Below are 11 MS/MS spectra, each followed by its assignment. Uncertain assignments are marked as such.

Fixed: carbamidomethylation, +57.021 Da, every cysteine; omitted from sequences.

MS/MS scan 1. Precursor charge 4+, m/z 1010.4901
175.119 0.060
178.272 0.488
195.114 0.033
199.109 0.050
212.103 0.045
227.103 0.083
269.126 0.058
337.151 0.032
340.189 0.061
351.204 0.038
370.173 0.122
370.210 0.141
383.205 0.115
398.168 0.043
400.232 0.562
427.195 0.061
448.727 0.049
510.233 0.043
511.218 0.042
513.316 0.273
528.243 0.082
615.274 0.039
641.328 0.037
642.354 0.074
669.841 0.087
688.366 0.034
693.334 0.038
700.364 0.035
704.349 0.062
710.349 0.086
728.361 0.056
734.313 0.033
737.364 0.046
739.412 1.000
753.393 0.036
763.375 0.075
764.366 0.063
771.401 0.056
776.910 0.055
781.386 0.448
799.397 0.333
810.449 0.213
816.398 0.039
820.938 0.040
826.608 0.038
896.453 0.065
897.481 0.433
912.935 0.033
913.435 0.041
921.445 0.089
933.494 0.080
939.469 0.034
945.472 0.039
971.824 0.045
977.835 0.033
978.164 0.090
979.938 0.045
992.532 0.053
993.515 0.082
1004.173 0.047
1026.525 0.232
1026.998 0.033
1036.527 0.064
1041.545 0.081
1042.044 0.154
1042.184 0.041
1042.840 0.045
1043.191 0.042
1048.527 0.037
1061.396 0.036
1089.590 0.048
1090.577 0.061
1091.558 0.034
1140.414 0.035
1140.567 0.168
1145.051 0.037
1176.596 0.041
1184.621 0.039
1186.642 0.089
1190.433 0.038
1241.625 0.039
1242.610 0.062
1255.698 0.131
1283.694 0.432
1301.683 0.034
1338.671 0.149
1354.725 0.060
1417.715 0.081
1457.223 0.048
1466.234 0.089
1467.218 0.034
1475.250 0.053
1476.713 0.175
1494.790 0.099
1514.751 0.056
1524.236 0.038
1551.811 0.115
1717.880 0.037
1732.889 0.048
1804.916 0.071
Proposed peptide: TGPSGQSLAPPPPPYRQPPGVPNGPSS[+79.9663]PTNESAPELPQR 0.95; or TGPSGQSLAPPPPPYRQPPGVPNGPS[+79.9663]SPTNESAPELPQR 0.05
These differ only in where the modification sits.
Intensity explained: 57%
Backbone bonds with an ion: 18 of 38
Order not shown by the fragments: T1-Q6, P12-V21, P22-S27, P37-Q38
What each peak is (first sequence): 175.119 [y1], 400.232 [y3], 513.316 [y4], 642.354 [y5], 739.412 [y6], 370.210 [y6^2+], 810.449 [y7], 897.481 [y8], 1026.525 [y9], 1140.567 [y10], 1241.625 [y11], 1338.671 [y12], 669.841 [y12^2+], 528.243 [b6], 615.274 [b7], 728.361 [b8], 799.397 [b9], 896.453 [b10], 993.515 [b11], 1041.545 [b21^2+], 383.205 [y3-NH3], 704.349 [y13-H3PO4^2+], 510.233 [b6-H2O], 511.218 [b6-NH3], 710.349 [b8-H2O], 781.386 [b9-H2O], 700.364 [a8], 771.401 [a9], 195.114 [internal PP], 199.109 [internal PT], 212.103 [internal PN], 227.103 [internal PE], 269.126 [internal PNG], 340.189 [internal PEL], 351.204 [internal PPGV], 370.173 [internal PSGQ], 1042.044 [b21^2+ isotope]

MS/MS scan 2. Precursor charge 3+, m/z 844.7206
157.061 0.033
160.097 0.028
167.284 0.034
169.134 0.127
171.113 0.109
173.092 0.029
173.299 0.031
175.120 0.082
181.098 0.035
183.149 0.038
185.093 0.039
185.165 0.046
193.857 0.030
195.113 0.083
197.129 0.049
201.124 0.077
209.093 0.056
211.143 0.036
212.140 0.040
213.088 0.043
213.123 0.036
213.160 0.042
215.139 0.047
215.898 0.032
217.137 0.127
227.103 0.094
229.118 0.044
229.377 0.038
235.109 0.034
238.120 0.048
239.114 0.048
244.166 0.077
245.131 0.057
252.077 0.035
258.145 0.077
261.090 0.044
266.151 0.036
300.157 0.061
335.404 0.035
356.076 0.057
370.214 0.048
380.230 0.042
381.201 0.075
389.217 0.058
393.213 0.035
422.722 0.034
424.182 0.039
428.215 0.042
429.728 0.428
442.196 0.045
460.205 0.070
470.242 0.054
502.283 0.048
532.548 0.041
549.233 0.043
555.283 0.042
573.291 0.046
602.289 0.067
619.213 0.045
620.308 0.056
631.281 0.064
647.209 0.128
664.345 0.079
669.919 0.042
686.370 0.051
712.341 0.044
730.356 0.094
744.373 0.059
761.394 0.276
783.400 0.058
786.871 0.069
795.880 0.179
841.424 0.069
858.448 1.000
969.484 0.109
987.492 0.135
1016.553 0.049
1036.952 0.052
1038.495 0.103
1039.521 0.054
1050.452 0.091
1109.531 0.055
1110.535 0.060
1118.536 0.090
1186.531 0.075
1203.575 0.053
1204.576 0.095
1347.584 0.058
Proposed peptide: LGSSDILNYS[+79.9663]GNLMEPPFQNQK 0.98
Intensity explained: 53%
Backbone bonds with an ion: 11 of 21
Order not shown by the fragments: L1-G2, S4-D5, N8-L13, F18-Q19, N20-K22
What each peak is: 389.217 [y3], 195.113 [y3^2+], 664.345 [y5], 761.394 [y6], 381.201 [y6^2+], 858.448 [y7], 429.728 [y7^2+], 987.492 [y8], 1118.536 [y9], 171.113 [b2], 258.145 [b3], 460.205 [b5], 573.291 [b6], 686.370 [b7], 744.373 [y6-NH3], 841.424 [y7-NH3], 969.484 [y8-H2O], 442.196 [b5-H2O], 555.283 [b6-H2O], 783.400 [b8-NH3], 1203.575 [b12-H3PO4], 201.124 [internal DI-CO], 209.093 [internal EP-H2O], 217.137 [internal LM-CO], 227.103 [internal EP], 229.118 [internal DI], 245.131 [internal LM], 261.090 [internal ME], 470.242 [internal PPFQ], 712.341 [internal PPFQNQ]

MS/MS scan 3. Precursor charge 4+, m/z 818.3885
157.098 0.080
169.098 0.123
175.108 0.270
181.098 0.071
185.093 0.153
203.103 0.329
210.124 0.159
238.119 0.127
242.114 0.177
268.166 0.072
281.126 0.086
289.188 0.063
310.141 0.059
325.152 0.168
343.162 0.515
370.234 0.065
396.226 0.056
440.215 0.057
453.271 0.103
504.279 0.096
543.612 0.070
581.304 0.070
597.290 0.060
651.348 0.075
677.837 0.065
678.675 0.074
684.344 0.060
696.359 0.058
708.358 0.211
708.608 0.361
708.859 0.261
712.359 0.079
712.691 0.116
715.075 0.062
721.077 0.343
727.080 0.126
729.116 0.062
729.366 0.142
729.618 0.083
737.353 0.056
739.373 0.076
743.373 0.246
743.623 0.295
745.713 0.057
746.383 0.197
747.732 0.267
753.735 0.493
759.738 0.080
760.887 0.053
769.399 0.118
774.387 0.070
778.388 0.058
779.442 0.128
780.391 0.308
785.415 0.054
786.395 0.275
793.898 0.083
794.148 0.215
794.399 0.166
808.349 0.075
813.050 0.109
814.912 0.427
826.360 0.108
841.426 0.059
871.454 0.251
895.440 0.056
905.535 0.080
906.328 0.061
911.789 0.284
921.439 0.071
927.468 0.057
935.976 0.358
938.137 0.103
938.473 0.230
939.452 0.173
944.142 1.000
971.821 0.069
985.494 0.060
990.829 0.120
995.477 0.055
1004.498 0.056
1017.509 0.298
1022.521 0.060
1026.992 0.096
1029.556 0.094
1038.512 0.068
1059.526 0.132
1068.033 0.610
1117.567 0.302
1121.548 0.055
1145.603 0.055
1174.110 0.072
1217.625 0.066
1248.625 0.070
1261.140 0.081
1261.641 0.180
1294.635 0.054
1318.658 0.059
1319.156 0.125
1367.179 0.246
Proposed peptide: TTGT[+79.9663]PPDSSLVTYELHSRPEQDKFSQAAK 0.80; or T[+79.9663]TGTPPDSSLVTYELHSRPEQDKFSQAAK 0.10; or TT[+79.9663]GTPPDSSLVTYELHSRPEQDKFSQAAK 0.05
These differ only in where the modification sits.
What each peak is (first sequence): 289.188 [y3], 504.279 [y5], 651.348 [y6], 779.442 [y7], 1022.521 [y9], 1248.625 [y11], 746.383 [y13^2+], 814.912 [y14^2+], 543.612 [y14^3+], 871.454 [y15^2+], 581.304 [y15^3+], 935.976 [y16^2+], 1017.509 [y17^2+], 678.675 [y17^3+], 1068.033 [y18^2+], 712.359 [y18^3+], 1117.567 [y19^2+], 1174.110 [y20^2+], 1217.625 [y21^2+], 1261.140 [y22^2+], 1318.658 [y23^2+], 1367.179 [y24^2+], 911.789 [y24^3+], 944.142 [y25^3+], 203.103 [b2], 927.468 [y16-NH3^2+], 1059.526 [y18-NH3^2+], 185.093 [b2-H2O], 242.114 [b3-H2O], 343.162 [b4-H3PO4], 440.215 [b5-H3PO4], 826.360 [b9-H3PO4], 906.328 [b9-H2O], 939.452 [b10-H3PO4], 1038.512 [b11-H3PO4], 175.108 [a2], 793.898 [precursor-H3PO4^4+], 310.141 [internal PPD], 597.290 [internal PPDSSL], 712.691 [y18^3+ isotope], 794.148 [precursor-H3PO4^4+ isotope], 794.399 [precursor-H3PO4^4+ 2nd isotope], 1261.641 [y22^2+ isotope], 1319.156 [y23^2+ isotope]

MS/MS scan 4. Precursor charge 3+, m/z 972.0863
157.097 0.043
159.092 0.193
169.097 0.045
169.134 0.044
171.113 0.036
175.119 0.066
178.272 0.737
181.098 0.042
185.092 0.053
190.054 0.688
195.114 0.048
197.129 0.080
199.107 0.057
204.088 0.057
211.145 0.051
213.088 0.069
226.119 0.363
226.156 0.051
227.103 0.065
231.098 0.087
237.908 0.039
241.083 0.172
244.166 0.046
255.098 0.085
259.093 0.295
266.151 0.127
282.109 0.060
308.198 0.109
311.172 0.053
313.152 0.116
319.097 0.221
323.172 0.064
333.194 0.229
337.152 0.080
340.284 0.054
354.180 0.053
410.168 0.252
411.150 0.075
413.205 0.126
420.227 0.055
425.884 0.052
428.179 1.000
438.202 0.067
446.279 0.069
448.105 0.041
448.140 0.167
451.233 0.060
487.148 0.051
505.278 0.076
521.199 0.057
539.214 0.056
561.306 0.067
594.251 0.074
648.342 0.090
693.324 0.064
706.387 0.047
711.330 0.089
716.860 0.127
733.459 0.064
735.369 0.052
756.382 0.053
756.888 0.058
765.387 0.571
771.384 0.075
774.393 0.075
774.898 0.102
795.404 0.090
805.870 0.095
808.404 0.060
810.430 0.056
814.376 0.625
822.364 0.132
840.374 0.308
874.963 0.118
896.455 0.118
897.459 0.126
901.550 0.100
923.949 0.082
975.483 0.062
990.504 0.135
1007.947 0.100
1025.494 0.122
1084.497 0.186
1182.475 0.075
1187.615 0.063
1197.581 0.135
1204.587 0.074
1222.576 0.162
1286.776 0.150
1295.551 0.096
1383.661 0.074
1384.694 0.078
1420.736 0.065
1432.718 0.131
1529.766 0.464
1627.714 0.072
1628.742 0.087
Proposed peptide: [+42.0106]-M[+15.9949]EEPQSDPSVEPPLS[+79.9663]QETFSDLWK 0.98
Intensity explained: 45%
Backbone bonds with an ion: 11 of 23
Order not shown by the fragments: P4-E11, P12-Q16, W23-K24
What each peak is: 333.194 [y2], 446.279 [y3], 561.306 [y4], 648.342 [y5], 795.404 [y6], 896.455 [y7], 1025.494 [y8], 814.376 [y13^2+], 190.054 [b1], 319.097 [b2], 448.140 [b3], 1222.576 [y10-H3PO4], 1432.718 [y12-H3PO4], 716.860 [y12-H3PO4^2+], 1529.766 [y13-H3PO4], 765.387 [y13-H3PO4^2+], 805.870 [y13-NH3^2+], 255.098 [b2-CH4SO], 308.198 [internal PPL], 313.152 [internal PQS], 413.205 [internal PSVE], 428.179 [internal PQSD], 159.092 [W immonium], 897.459 [y7 isotope]

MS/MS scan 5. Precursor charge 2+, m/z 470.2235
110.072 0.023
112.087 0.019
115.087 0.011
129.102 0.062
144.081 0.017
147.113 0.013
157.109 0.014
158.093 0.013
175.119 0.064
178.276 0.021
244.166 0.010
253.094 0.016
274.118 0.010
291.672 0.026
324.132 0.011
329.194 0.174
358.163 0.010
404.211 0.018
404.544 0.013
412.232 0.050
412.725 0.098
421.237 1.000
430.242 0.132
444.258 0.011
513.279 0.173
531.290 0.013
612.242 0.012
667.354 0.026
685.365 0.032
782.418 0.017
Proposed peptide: RSSLS[+79.9663]PGR 0.95
Intensity explained: 72%
Backbone bonds with an ion: 3 of 7
Order not shown by the fragments: R1-L4, P6-G7
What each peak is: 175.119 [y1], 329.194 [y3], 444.258 [b4], 157.109 [y1-H2O], 158.093 [y1-NH3], 685.365 [y7-H3PO4], 513.279 [b5-H3PO4], 667.354 [b7-H3PO4], 421.237 [precursor-H3PO4^2+], 112.087 [R-NH3 immonium]

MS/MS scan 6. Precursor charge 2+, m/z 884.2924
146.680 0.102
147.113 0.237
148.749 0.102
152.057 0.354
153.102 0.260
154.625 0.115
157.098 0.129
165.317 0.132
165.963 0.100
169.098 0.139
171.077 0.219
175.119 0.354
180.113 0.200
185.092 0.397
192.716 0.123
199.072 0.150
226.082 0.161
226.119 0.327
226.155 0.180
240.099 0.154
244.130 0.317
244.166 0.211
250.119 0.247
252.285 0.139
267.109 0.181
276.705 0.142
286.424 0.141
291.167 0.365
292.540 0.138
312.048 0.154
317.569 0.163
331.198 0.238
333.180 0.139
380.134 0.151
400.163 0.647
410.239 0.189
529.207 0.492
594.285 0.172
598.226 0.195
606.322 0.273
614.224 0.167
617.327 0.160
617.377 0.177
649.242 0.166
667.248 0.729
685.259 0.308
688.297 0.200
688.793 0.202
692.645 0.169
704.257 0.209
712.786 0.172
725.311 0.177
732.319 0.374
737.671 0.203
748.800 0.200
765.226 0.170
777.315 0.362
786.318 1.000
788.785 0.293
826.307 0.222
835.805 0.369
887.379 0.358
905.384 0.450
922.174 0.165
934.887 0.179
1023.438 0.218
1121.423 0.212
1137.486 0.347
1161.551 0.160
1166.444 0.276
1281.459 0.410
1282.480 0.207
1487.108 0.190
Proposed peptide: unidentified

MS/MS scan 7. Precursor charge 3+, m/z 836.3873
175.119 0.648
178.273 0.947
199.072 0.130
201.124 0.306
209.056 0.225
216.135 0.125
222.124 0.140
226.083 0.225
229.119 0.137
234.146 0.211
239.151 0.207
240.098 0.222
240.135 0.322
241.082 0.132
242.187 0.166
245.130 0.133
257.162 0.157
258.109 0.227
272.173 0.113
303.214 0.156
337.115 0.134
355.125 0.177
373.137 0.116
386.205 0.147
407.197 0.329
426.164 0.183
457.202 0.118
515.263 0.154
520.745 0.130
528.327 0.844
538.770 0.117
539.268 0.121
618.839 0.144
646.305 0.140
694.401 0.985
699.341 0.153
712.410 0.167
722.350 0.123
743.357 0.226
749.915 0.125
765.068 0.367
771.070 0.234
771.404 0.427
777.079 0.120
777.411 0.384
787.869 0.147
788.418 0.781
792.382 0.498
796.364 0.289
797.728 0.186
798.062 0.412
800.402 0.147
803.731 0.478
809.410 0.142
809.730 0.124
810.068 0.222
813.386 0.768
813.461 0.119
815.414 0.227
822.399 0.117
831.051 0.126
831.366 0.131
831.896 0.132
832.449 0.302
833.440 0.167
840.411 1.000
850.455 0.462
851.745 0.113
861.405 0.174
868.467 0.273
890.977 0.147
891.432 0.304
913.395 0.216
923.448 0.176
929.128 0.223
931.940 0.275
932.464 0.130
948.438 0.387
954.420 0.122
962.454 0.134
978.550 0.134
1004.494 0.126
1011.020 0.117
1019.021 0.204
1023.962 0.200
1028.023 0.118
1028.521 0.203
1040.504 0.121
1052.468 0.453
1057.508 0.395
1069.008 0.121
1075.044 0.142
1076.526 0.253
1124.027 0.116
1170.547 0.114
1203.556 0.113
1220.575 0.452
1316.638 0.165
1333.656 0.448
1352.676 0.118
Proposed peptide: KQEQANNPFYIKSS[+79.9663]PS[+79.9663]PQKR 0.98
Intensity explained: 38%
Backbone bonds with an ion: 11 of 19
Order not shown by the fragments: K1-Q2, Q4-N6, P8-F9, K12-S14, P15-S16, P17-Q18
What each peak is: 175.119 [y1], 303.214 [y2], 528.327 [y4], 792.382 [y6], 257.162 [b2], 386.205 [b3], 699.341 [b6], 813.386 [b7], 407.197 [b7^2+], 1057.508 [b9], 1220.575 [b10], 1333.656 [b11], 694.401 [y6-H3PO4], 861.405 [y7-H3PO4], 948.438 [y8-H3PO4], 1076.526 [y9-H3PO4], 538.770 [y9-H3PO4^2+], 1352.676 [y11-H3PO4], 1052.468 [y17-H2O^2+], 239.151 [b2-H2O], 240.135 [b2-NH3], 796.364 [b7-NH3], 520.745 [b9-NH3^2+], 1203.556 [b10-NH3], 1316.638 [b11-NH3], 809.410 [b14-H3PO4^2+], 803.731 [precursor-H3PO4^3+], 457.202 [internal QEQA], 539.268 [y9-H3PO4^2+ isotope]

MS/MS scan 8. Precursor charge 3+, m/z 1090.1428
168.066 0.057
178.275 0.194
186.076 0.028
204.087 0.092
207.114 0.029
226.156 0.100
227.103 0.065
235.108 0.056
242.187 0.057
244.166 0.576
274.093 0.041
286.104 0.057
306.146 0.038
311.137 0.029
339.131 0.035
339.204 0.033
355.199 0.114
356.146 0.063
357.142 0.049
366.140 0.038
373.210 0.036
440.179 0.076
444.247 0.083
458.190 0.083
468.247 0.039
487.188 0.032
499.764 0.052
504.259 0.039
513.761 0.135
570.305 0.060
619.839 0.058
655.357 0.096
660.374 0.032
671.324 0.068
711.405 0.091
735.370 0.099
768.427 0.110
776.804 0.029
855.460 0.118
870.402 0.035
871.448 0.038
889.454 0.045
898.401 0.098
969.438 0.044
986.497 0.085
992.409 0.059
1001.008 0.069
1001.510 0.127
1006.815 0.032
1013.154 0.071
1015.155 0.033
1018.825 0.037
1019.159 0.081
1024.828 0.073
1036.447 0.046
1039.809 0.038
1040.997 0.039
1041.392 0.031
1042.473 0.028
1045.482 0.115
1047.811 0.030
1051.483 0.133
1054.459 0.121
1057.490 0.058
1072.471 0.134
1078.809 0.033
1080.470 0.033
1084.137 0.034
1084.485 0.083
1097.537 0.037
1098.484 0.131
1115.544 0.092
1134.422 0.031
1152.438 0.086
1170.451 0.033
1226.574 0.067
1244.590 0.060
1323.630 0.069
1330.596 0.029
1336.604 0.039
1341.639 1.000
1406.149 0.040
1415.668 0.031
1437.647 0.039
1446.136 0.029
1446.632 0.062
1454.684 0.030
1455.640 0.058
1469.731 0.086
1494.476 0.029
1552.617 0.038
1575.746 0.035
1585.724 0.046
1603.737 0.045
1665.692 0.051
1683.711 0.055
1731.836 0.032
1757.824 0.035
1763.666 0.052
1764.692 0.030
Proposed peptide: ESS[+79.9663]ATSSQRSS[+79.9663]PYGTLKPEEMSGPGLAEPK 0.15; or ES[+79.9663]SATSSQRSS[+79.9663]PYGTLKPEEMSGPGLAEPK 0.10; or ESSATS[+79.9663]SQRSS[+79.9663]PYGTLKPEEMSGPGLAEPK 0.10; or ESSATSS[+79.9663]QRSS[+79.9663]PYGTLKPEEMSGPGLAEPK 0.10
These differ only in where the modification sits.
What each peak is (first sequence): 244.166 [y2], 373.210 [y3], 444.247 [y4], 711.405 [y7], 768.427 [y8], 855.460 [y9], 986.497 [y10], 1115.544 [y11], 1244.590 [y12], 1341.639 [y13], 671.324 [y13^2+], 1469.731 [y14], 735.370 [y14^2+], 1001.008 [y19^2+], 226.156 [y2-H2O], 355.199 [y3-H2O], 1097.537 [y11-H2O], 1226.574 [y12-H2O], 1323.630 [y13-H2O], 286.104 [b3-H3PO4], 357.142 [b4-H3PO4], 458.190 [b5-H3PO4], 1170.451 [b11-H3PO4], 1057.490 [precursor-H3PO4^3+], 1084.137 [precursor-H2O^3+], 227.103 [internal PE], 242.187 [internal LK], 339.204 [internal PGLA], 356.146 [internal PEE], 468.247 [internal PGLAE], 487.188 [internal PEEM], 660.374 [internal PYGTLK], 1001.510 [y19^2+ isotope], 1084.485 [precursor-H2O^3+ isotope]

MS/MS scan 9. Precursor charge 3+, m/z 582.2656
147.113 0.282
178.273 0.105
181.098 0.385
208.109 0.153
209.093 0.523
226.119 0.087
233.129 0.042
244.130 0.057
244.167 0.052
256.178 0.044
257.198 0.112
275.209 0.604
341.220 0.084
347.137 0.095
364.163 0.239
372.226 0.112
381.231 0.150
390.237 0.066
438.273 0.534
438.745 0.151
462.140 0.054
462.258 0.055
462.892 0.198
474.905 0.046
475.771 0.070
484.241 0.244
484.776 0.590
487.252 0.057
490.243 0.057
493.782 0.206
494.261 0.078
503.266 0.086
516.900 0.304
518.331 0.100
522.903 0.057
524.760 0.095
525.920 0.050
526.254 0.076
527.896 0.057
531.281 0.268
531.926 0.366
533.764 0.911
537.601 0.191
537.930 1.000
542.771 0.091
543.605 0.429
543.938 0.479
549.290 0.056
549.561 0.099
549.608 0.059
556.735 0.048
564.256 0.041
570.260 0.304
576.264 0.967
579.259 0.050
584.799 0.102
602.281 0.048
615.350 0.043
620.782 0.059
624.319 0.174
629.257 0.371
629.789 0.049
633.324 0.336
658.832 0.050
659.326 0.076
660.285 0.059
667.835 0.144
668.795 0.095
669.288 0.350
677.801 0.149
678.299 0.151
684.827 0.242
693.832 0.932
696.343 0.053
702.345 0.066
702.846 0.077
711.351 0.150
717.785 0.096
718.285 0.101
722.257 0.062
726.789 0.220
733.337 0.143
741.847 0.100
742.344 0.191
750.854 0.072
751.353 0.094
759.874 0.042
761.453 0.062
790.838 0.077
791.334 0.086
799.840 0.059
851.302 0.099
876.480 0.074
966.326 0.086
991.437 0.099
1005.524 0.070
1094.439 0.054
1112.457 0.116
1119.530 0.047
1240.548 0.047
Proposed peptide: QPSS[+79.9663]PYEDKDKDKK 0.95
Intensity explained: 32%
Backbone bonds with an ion: 10 of 13
Order not shown by the fragments: Q1-P2, S3-S4, K9-D10
What each peak is: 147.113 [y1], 275.209 [y2], 390.237 [y3], 518.331 [y4], 761.453 [y6], 381.231 [y6^2+], 876.480 [y7], 438.745 [y7^2+], 1005.524 [y8], 503.266 [y8^2+], 584.799 [y9^2+], 633.324 [y10^2+], 226.119 [b2], 799.840 [b13^2+], 257.198 [y2-H2O], 372.226 [y3-H2O], 615.350 [y5-H2O], 494.261 [y8-H2O^2+], 624.319 [y10-H2O^2+], 667.835 [y11-H3PO4^2+], 711.351 [y12-H3PO4^2+], 759.874 [y13-H3PO4^2+], 208.109 [b2-H2O], 209.093 [b2-NH3], 462.140 [b4-H2O], 722.257 [b6-H2O], 851.302 [b7-H2O], 966.326 [b8-H2O], 726.789 [b12-H2O^2+], 750.854 [b13-H3PO4^2+], 790.838 [b13-H2O^2+], 791.334 [b13-NH3^2+], 549.608 [precursor-H3PO4^3+], 576.264 [precursor-H2O^3+], 487.252 [internal DKDK], 751.353 [b13-H3PO4^2+ isotope]

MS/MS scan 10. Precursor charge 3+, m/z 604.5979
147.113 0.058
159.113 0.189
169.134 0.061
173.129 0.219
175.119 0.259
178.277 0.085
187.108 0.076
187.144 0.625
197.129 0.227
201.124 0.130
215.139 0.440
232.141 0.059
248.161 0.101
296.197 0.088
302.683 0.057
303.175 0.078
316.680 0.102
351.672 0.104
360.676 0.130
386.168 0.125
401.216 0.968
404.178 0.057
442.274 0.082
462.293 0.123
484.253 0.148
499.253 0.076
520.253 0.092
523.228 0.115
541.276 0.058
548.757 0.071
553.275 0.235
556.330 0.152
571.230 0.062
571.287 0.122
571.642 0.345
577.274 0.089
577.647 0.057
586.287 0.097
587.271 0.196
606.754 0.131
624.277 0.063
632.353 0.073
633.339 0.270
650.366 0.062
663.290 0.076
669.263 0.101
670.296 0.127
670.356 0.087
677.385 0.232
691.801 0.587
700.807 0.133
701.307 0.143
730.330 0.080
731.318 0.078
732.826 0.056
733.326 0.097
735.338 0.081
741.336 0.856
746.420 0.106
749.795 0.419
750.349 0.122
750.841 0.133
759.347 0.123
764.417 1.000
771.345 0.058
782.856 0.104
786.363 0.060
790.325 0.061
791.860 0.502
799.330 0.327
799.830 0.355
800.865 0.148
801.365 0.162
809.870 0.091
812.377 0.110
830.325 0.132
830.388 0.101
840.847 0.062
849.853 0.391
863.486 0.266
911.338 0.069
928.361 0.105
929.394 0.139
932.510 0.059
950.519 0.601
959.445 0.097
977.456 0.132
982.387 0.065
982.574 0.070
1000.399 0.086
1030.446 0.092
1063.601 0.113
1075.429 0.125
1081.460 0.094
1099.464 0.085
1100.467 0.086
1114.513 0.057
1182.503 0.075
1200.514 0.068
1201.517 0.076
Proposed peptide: ITVGNDHFCVST[+79.9663]PER 0.85; or ITVGNDHFCVS[+79.9663]TPER 0.10
These differ only in where the modification sits.
Intensity explained: 36%
Backbone bonds with an ion: 9 of 14
Order not shown by the fragments: G4-D6, C9-V10, S11-T12, P13-E14
What each peak is (first sequence): 175.119 [y1], 401.216 [y3], 669.263 [y5], 928.361 [y7], 1075.429 [y8], 606.754 [y9^2+], 749.795 [y12^2+], 799.330 [y13^2+], 849.853 [y14^2+], 215.139 [b2], 484.253 [y4-H3PO4], 571.287 [y5-H3PO4], 670.356 [y6-H3PO4], 830.388 [y7-H3PO4], 911.338 [y7-NH3], 977.456 [y8-H3PO4], 1114.513 [y9-H3PO4], 700.807 [y12-H3PO4^2+], 790.325 [y13-H2O^2+], 800.865 [y14-H3PO4^2+], 840.847 [y14-H2O^2+], 197.129 [b2-H2O], 296.197 [b3-H2O], 187.144 [a2], 386.168 [internal VGND], 701.307 [y12-H3PO4^2+ isotope], 799.830 [y13^2+ isotope], 801.365 [y14-H3PO4^2+ isotope]

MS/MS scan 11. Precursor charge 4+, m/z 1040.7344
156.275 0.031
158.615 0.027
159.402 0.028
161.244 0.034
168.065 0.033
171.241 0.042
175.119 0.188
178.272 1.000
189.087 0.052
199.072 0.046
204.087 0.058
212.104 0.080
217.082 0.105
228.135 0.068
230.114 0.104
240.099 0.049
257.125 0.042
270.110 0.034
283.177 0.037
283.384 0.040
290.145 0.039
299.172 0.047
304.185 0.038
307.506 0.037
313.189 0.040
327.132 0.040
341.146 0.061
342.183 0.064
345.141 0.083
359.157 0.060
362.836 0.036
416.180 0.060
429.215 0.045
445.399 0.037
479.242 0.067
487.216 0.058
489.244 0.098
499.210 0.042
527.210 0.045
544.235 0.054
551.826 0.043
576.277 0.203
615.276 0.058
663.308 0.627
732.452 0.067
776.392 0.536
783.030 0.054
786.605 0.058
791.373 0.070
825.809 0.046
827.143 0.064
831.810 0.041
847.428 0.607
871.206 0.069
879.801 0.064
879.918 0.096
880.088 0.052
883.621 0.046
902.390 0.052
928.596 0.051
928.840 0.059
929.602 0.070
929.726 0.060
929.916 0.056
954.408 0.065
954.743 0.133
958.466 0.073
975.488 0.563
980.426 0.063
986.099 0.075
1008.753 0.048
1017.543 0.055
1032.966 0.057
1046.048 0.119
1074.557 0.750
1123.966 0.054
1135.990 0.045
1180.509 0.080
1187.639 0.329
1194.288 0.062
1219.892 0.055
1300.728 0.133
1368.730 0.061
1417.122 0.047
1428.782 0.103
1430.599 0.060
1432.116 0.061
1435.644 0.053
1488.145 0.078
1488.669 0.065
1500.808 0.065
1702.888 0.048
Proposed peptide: no peptide assigned

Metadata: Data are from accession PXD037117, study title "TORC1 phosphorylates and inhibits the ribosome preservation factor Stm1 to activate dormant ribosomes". Organisms in this study: Saccharomyces cerevisiae and Homo sapiens. Acquisition instrument: Orbitrap Fusion Lumos.